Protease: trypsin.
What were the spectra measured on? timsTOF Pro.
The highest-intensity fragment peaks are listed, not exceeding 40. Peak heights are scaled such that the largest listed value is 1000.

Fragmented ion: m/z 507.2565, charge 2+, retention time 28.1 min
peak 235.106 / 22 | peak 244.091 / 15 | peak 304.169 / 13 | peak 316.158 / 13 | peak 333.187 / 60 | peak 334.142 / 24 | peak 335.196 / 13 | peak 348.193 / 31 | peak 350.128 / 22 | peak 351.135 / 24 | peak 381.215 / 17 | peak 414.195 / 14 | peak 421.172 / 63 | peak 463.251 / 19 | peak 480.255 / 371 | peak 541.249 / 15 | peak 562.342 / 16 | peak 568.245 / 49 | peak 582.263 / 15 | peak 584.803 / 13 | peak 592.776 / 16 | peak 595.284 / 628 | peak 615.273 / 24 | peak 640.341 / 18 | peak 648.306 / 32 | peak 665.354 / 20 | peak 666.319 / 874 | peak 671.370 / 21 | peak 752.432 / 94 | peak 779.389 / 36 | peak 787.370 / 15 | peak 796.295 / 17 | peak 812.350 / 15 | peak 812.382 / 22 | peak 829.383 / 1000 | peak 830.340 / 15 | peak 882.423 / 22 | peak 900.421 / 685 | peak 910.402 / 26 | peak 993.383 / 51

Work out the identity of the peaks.
333.187 is y3 +ASR | 480.255 is y4 +F | 595.284 is y5 +D | 666.319 is y6 +A | 829.383 is y7 +Y | 900.421 is y8 +A | 348.193 is b3 +IAY | 316.158 is y3-NH3 | 648.306 is y6-H2O | 812.350 is y7-NH3 | 235.106 is internal-AY | 334.142 is internal-ADF | 421.172 is internal-AYAD

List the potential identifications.
IAYADFASR 0.99

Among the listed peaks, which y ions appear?
y3, y4, y5, y6, y7 and y8.